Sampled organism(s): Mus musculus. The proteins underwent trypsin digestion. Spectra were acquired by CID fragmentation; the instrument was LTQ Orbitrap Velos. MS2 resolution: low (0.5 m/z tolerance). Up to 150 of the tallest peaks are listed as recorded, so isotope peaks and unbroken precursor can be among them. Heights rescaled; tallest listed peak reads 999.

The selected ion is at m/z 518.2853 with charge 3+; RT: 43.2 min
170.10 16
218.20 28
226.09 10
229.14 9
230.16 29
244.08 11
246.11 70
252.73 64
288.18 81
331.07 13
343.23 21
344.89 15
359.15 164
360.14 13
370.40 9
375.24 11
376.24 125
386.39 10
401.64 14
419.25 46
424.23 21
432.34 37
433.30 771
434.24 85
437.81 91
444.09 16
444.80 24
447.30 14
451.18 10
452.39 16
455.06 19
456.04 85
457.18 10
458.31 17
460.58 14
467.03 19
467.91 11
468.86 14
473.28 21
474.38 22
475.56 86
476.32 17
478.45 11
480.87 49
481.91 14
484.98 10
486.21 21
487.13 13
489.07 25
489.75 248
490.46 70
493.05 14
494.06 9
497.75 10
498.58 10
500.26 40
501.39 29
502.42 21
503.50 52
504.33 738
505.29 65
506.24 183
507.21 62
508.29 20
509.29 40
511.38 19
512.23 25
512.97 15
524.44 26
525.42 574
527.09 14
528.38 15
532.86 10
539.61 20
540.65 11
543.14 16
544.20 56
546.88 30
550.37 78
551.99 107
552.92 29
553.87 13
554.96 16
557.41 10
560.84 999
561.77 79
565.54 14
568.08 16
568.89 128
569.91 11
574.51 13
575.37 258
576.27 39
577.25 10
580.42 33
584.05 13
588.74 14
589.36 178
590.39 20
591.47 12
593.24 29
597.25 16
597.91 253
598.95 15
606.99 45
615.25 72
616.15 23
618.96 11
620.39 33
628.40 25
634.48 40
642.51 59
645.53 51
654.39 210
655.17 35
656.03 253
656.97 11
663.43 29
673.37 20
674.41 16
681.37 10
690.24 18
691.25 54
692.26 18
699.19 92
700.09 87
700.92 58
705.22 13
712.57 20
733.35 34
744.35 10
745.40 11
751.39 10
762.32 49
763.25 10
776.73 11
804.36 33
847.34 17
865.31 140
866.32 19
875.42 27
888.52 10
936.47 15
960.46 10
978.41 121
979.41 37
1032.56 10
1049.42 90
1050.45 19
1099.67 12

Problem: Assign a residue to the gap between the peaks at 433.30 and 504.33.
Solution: Gap of 71.03 observed, consistent with residue mass 71.04 for alanine (A).

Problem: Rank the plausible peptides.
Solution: NMLFSGTNIAAGK(tmt) [99%]

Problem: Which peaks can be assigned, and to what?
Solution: b2 at 246.11; y4(2+) at 288.18; b3 at 359.15; b3+i at 360.14; y1 at 376.24; y2 at 433.30; y2+i at 434.24; b9(2+) at 489.75; y3 at 504.33; y3+i at 505.29; b4 at 506.24; b4+i at 507.21; y9(2+) at 524.44; b10(2+) at 525.42; b11-H2O(2+) at 551.99; b11(2+) at 560.84; y4 at 575.37; b5 at 593.24; y10(2+) at 597.91; y11(2+) at 654.39; b7-H2O at 733.35; b8 at 865.31; b8+i at 866.32; b9 at 978.41; b9+i at 979.41; b10 at 1049.42; b10+i at 1050.45

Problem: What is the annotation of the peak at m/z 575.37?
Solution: Peak at m/z 575.37, assigned y4: the last 4 residues (AAGK), charge 1+.